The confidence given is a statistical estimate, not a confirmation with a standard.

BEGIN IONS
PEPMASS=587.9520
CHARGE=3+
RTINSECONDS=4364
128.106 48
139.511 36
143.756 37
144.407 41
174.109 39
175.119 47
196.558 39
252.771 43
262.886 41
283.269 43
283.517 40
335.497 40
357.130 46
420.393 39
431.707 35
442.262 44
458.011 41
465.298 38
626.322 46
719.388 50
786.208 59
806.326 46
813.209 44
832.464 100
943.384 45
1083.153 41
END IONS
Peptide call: VTTC[Carbamidomethyl]MEHALTAQFPR (60%)
Assigned peaks:
175.119: y(1)
719.388: y(6)
832.464: y(7)

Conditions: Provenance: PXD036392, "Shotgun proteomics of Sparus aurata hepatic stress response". Taxonomy: Sparus aurata. Sample conditions: material: liver; trial: net handling; time: 45 days. Cleavage enzyme: trypsin. The mass spectrometer was Q Exactive.